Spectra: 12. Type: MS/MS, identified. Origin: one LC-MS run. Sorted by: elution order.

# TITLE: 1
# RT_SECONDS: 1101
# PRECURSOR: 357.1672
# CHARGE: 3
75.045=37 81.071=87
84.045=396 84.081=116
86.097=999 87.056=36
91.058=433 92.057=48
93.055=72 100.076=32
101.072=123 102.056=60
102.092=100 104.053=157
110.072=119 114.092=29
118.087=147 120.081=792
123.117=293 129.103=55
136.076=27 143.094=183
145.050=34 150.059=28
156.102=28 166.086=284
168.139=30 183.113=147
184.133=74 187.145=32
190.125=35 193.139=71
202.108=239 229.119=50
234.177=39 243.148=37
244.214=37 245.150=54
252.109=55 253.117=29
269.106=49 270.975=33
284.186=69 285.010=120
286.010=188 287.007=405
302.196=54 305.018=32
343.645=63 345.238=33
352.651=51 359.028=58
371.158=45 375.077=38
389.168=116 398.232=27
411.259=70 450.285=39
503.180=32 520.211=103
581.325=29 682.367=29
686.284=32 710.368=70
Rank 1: NHHMPSISF (0.99)
Chemical formula: C47H68N14O13S
Calculated mass: 1068.4811 Da
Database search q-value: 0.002
Precursor neutral mass: 1068.480 Da
Residues whose order the peaks leave open: N1-H2, P5-S6
Fragment assignments: 86.10: Imm-L/I, 87.06: a1+, 104.05: Imm-M, 110.07: Imm-H, 120.08: Imm-F, 166.09: y1+, 252.11: b2+, 253.12: y2+, 343.65: b6-H2O++, 352.65: b6++, 371.16: b3-H2O+, 389.17: b3+, 503.18: b4-NH3+, 520.21: b4+, 686.28: b6-H2O+

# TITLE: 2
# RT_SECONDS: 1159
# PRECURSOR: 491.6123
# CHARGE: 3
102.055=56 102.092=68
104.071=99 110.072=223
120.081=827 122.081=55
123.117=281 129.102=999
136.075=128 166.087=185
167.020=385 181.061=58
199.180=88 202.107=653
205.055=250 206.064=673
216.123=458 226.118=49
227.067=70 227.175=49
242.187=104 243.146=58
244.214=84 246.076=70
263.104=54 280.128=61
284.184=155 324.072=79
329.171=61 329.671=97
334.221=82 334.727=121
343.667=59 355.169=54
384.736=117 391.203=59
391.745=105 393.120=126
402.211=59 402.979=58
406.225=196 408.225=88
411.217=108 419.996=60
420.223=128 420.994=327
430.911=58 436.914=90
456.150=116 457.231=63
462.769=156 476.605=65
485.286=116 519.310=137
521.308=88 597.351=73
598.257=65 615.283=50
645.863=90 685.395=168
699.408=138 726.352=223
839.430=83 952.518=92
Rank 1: (-17.03)-QDNTRKIIIKNF (0.99)
Chemical formula: C66H109N19O19
Calculated mass: 1471.8147 Da
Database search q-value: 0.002
Precursor neutral mass: 1471.815 Da
Residues whose order the peaks leave open: Q1-D2, N3-R5
Fragment assignments: 120.08: Imm-F, 166.09: y1+, 227.07: b2+, 263.10: y2-NH3+, 280.13: y2+, 355.17: b6-NH3++, 391.20: y3-NH3+, 408.23: y3+, 411.22: b7-H2O++, 420.22: b7++, 521.31: y4+, 597.35: b10++, 598.26: b5+, 645.86: b11-NH3++, 726.35: b6+, 839.43: b7+, 952.52: b8+

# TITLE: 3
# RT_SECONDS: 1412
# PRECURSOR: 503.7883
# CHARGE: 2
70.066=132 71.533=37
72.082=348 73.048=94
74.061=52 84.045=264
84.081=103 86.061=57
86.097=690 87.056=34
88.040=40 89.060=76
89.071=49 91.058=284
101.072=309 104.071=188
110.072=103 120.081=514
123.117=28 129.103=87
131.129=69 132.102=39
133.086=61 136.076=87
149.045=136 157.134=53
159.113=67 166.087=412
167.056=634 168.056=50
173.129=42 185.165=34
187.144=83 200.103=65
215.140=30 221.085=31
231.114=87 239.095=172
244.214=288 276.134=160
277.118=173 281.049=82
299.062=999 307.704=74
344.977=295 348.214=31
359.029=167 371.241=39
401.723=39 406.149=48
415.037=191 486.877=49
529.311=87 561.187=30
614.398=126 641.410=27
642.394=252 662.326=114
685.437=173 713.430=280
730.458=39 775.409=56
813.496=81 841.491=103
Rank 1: TLRASLAQF (0.99)
Chemical formula: C45H75N13O13
Calculated mass: 1005.5607 Da
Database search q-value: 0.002
Precursor neutral mass: 1005.562 Da
Residues whose order the peaks leave open: T1-L2, A4-S5
Fragment assignments: 74.06: a1+, 84.05: Imm-Q-NH3, 86.10: Imm-L/I, 101.07: Imm-Q, 120.08: Imm-F, 166.09: y1+, 187.14: a2+, 215.14: b2+, 276.13: y2-H2O+, 277.12: y2-NH3+, 348.21: b7-H2O++, 371.24: b3+, 529.31: b5+, 614.40: a6+, 642.39: b6+, 685.44: a7+, 713.43: b7+, 775.41: y7-NH3+, 813.50: a8+, 841.49: b8+

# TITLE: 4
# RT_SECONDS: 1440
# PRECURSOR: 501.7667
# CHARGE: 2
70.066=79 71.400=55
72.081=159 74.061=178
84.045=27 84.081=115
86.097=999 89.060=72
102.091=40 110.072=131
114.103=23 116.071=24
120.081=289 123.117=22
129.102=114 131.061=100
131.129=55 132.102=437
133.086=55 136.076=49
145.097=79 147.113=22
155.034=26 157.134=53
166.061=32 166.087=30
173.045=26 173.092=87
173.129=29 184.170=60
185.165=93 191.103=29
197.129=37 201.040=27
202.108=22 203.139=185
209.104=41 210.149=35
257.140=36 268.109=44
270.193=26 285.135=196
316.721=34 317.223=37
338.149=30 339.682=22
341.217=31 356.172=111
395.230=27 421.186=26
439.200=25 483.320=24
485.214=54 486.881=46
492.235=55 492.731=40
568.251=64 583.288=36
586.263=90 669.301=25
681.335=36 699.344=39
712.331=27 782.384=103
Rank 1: FHAETLTAL (0.99)
Chemical formula: C46H71N11O14
Calculated mass: 1001.5182 Da
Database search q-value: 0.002
Precursor neutral mass: 1001.519 Da
Residues whose order the peaks leave open: F1-H2
Fragment assignments: 74.06: Imm-T, 84.05: Imm-E-H2O, 86.10: Imm-L/I, 110.07: Imm-H, 120.08: Imm-F, 132.10: y1+, 145.10: int TA-CO, 173.09: int TA, 203.14: y2+, 209.10: int HA, 257.14: a2+, 285.14: b2+, 338.15: int HAE, 356.17: b3+, 485.21: b4+, 568.25: b5-H2O+, 586.26: b5+, 681.34: b6-H2O+, 699.34: b6+, 782.38: b7-H2O+

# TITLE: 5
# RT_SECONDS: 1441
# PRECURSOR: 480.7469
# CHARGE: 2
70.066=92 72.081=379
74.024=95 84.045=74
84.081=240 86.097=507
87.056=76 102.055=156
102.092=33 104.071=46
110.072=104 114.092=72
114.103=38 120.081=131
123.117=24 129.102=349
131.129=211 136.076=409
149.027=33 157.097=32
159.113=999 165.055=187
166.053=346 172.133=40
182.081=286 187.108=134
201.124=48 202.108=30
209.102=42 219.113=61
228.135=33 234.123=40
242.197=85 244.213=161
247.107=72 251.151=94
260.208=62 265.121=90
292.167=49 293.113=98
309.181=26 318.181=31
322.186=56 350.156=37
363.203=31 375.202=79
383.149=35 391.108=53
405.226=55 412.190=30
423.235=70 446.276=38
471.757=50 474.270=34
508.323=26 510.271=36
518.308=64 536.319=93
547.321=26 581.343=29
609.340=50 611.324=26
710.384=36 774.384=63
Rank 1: SVYKAFVM(+15.99) (0.98)
Chemical formula: C45H69N9O12S
Calculated mass: 959.4786 Da
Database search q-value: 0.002
Precursor neutral mass: 959.479 Da
Residues whose order the peaks leave open: S1-V2, K4-A5
Fragment assignments: 72.08: Imm-V, 84.08: Imm-K-NH3, 102.06: y1-CH4SO+, 120.08: Imm-F, 136.08: Imm-Y, 159.11: a2+, 166.05: y1+, 187.11: b2+, 201.12: y2-CH4SO+, 265.12: y2+, 318.18: int AFV, 363.20: int YKA, 412.19: y3+, 446.28: int KAFV, 510.27: int YKAF, 547.32: y5-CH4SO+, 611.32: y5+, 710.38: y6-CH4SO+, 774.38: y6+

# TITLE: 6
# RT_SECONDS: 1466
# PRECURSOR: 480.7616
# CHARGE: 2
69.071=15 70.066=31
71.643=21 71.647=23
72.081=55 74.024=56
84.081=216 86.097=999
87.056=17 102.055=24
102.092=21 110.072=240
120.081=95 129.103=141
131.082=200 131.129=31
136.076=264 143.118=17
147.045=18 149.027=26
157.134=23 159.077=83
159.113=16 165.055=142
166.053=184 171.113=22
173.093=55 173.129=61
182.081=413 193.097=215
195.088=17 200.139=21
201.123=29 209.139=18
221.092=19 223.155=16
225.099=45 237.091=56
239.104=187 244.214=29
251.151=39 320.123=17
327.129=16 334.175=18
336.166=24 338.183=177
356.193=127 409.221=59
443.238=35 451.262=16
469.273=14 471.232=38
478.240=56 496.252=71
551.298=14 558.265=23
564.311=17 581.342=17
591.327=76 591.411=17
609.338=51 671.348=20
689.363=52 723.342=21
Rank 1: THVASLLGY (0.99)
Chemical formula: C44H69N11O13
Calculated mass: 959.5076 Da
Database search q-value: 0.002
Precursor neutral mass: 959.509 Da
Residues whose order the peaks leave open: T1-V3
Fragment assignments: 72.08: Imm-V, 86.10: Imm-L/I, 110.07: Imm-H, 131.08: int AS-CO, 136.08: Imm-Y, 143.12: int VA-CO, 159.08: int AS, 171.11: int VA, 173.13: int SL-CO, 182.08: y1+, 201.12: int SL, 221.09: y2-H2O+, 239.10: y2+, 334.18: y3-H2O+, 338.18: b3+, 409.22: b4+, 478.24: b5-H2O+, 496.25: b5+, 581.34: a6+, 591.33: b6-H2O+, 609.34: b6+

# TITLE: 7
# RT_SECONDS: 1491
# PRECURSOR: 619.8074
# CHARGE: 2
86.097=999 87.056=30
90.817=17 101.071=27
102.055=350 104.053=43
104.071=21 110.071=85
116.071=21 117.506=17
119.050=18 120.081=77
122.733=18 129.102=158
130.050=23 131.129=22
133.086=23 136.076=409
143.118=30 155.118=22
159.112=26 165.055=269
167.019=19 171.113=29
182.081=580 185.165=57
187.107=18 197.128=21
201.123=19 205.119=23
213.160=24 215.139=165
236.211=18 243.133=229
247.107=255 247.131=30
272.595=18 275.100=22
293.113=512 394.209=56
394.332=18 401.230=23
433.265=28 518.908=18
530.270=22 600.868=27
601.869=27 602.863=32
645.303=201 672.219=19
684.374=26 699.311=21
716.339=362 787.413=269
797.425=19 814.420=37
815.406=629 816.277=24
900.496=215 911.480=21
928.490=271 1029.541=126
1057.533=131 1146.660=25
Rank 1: MLREDAVLEY (0.99)
Chemical formula: C54H87N13O18S
Calculated mass: 1237.6013 Da
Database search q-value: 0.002
Precursor neutral mass: 1237.600 Da
Residues whose order the peaks leave open: M1-R3
Fragment assignments: 86.10: Imm-L/I, 102.06: Imm-E, 104.05: Imm-M, 136.08: Imm-Y, 143.12: int AV-CO, 171.11: int AV, 182.08: y1+, 185.17: int VL-CO, 213.16: int VL, 215.14: int LE-CO, 243.13: int LE, 293.11: y2-H2O+, 401.23: b3+, 530.27: b4+, 645.30: b5+, 699.31: b6-NH3+, 716.34: b6+, 787.41: a7+, 815.41: b7+, 900.50: a8+, 928.49: b8+, 1029.54: a9+, 1057.53: b9+

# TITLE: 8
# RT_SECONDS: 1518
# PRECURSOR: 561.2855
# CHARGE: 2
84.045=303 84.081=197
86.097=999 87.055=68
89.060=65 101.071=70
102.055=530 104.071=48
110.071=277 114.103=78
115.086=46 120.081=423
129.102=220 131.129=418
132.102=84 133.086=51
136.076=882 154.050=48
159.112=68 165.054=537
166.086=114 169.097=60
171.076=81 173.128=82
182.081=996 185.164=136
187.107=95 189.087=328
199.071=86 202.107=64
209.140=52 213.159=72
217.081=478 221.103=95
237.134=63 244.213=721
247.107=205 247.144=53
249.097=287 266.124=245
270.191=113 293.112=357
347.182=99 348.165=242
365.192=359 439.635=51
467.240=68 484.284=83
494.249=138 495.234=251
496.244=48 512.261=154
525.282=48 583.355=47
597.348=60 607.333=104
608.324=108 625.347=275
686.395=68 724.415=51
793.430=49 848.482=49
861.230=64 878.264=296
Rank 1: QHVFLVSEY (0.99)
Chemical formula: C53H76N12O15
Calculated mass: 1120.5553 Da
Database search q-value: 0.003
Precursor neutral mass: 1120.556 Da
Residues whose order the peaks leave open: Q1-H2, S7-E8
Fragment assignments: 84.05: Imm-E-H2O, 86.10: Imm-L/I, 101.07: a1+, 102.06: Imm-E, 110.07: Imm-H, 120.08: Imm-F, 136.08: Imm-Y, 159.11: int VS-CO, 169.10: int VS-H2O, 182.08: y1+, 185.16: int LV-CO, 187.11: int VS, 189.09: int SE-CO, 199.07: int SE-H2O, 209.14: int HV-CO, 213.16: int LV, 217.08: int SE, 237.13: int HV, 247.14: int VF, 249.10: b2-NH3+, 266.12: b2+, 293.11: y2-H2O+, 347.18: b3-H2O+, 348.17: b3-NH3+, 365.19: b3+, 494.25: b4-H2O+, 495.23: b4-NH3+, 512.26: b4+, 597.35: a5+, 607.33: b5-H2O+, 608.32: b5-NH3+, 625.35: b5+, 724.42: b6+, 793.43: b7-H2O+

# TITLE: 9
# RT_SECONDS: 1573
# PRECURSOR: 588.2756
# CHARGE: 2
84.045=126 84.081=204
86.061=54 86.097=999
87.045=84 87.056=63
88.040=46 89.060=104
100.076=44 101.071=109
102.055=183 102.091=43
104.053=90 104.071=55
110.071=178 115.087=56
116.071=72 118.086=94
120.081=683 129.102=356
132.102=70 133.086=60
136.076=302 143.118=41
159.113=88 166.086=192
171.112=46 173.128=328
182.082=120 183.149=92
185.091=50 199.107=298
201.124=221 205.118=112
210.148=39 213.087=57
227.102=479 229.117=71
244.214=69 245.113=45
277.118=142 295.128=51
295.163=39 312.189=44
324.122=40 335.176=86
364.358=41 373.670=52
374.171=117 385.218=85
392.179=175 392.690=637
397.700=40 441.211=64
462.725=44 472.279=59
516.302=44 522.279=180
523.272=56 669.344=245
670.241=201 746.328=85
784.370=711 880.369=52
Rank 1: DLRHFDPEF (0.99)
Chemical formula: C54H74N14O16
Calculated mass: 1174.5407 Da
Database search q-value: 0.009
Precursor neutral mass: 1174.537 Da
Residues whose order the peaks leave open: D1-L2
Fragment assignments: 84.05: Imm-E-H2O, 86.10: Imm-L/I, 88.04: a1+, 102.06: Imm-E, 110.07: Imm-H, 120.08: Imm-F, 166.09: y1+, 185.09: int DP-CO, 199.11: int PE-CO, 201.12: a2+, 213.09: int DP, 227.10: int PE, 229.12: b2+, 277.12: y2-H2O+, 295.13: y2+, 335.18: b5++, 374.17: y3-H2O+, 385.22: b3+, 392.18: y3+, 392.69: b6++, 441.21: b7++, 522.28: b4+, 669.34: b5+, 784.37: b6+

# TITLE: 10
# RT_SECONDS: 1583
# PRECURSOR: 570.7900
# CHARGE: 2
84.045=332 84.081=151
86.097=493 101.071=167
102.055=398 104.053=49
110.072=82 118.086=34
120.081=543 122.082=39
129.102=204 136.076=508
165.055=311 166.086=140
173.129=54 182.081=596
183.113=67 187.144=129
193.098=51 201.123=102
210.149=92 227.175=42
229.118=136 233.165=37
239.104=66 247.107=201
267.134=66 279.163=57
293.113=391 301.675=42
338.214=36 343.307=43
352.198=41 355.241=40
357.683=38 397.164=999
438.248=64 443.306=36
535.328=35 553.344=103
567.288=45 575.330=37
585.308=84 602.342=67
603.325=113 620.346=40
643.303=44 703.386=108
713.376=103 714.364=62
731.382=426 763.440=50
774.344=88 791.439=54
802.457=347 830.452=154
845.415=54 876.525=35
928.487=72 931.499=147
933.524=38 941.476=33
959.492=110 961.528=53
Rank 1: EGRLFQVEY (0.95)
Chemical formula: C52H77N13O16
Calculated mass: 1139.5611 Da
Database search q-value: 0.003
Precursor neutral mass: 1139.565 Da
Residues whose order the peaks leave open: E1-F5
Fragment assignments: 84.05: Imm-E-H2O, 86.10: Imm-L/I, 101.07: Imm-Q, 102.06: a1+, 120.08: Imm-F, 136.08: Imm-Y, 182.08: y1+, 201.12: int VE-CO, 229.12: int VE, 293.11: y2-H2O+, 357.68: b6-NH3++, 438.25: b4-H2O+, 575.33: a5+, 585.31: b5-H2O+, 603.33: b5+, 703.39: a6+, 713.38: b6-H2O+, 714.36: b6-NH3+, 731.38: b6+, 802.46: a7+, 830.45: b7+, 931.50: a8+, 941.48: b8-H2O+, 959.49: b8+

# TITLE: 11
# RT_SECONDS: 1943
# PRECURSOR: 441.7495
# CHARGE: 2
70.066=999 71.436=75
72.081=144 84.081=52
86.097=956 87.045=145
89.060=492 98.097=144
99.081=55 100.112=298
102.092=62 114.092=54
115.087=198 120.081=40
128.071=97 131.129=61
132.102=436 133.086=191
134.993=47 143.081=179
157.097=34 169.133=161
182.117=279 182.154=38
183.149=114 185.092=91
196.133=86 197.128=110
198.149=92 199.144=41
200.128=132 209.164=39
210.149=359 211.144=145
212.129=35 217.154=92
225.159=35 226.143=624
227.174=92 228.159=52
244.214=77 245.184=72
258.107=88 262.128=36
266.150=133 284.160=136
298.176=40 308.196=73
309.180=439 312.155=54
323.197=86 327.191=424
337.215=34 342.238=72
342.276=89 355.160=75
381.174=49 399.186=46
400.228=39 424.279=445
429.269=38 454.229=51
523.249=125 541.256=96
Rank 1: AADPVSPLL (0.99)
Chemical formula: C40H67N9O13
Calculated mass: 881.4858 Da
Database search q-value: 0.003
Precursor neutral mass: 881.484 Da
Residues whose order the peaks leave open: none
Fragment assignments: 70.07: Imm-P, 72.08: Imm-V, 86.10: Imm-L/I, 114.09: y1-H2O+, 115.09: a2+, 132.10: y1+, 143.08: b2+, 227.17: y2-H2O+, 245.18: y2+, 258.11: b3+, 266.15: int PVS-H2O, 284.16: int PVS, 298.18: int SPL, 312.16: int DPV, 342.24: y3+, 355.16: b4+, 399.19: int DPVS, 429.27: y4+, 454.23: b5+, 523.25: b6-H2O+, 541.26: b6+

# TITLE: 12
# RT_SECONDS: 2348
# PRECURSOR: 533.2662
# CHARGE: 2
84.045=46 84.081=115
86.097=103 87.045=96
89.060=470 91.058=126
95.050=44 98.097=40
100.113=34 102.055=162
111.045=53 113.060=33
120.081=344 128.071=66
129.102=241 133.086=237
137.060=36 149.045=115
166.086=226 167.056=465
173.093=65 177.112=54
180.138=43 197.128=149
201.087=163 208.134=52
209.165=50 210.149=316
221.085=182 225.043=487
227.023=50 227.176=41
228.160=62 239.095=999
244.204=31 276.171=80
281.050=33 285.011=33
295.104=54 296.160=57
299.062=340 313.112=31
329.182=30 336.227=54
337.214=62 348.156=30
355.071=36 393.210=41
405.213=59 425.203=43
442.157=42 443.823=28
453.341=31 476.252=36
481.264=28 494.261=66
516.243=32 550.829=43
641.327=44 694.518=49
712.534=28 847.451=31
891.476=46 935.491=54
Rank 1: (-17.03)-QIAEFKEAF (0.98)
Chemical formula: C51H72N10O15
Calculated mass: 1064.5179 Da
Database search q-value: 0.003
Precursor neutral mass: 1064.518 Da
Residues whose order the peaks leave open: Q1-A3, K6-A8
Fragment assignments: 84.05: a1+, 84.08: Imm-K-NH3, 86.10: Imm-L/I, 102.06: Imm-E, 120.08: Imm-F, 166.09: y1+, 197.13: a2+, 296.16: b3+, 348.16: y3-H2O+, 425.20: b4+, 476.25: y4-H2O+, 494.26: y4+, 641.33: y5+

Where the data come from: The origin of the sample is Homo sapiens. Immunopeptidomes of renal cell carcinoma tumours from 13 patients were profiled to find tumour-specific HLA class I ligands and neoantigens. Patient exome sequencing gave personalised protein databases. Peptides were identified by database search and de novo sequencing, and each tumour's peptides were fractionated and run as a fraction series. Tissue pulverised and lysed; HLA class I complexes immunopurified with W6/32 antibody on Protein G; peptides eluted in 10% acetic acid; offline RP-HPLC into 11 pooled fractions; nano LC-MS/MS on Q Exactive, label-free. Conditions of this sample: material: kidney tumour tissue; clinical group: renal cell carcinoma; extract: HLA class I immunopeptides (W6/32 immunoprecipitation); fraction: 4. Digestion: none; peptides measured without protease treatment. These spectra were measured on Q Exactive HF.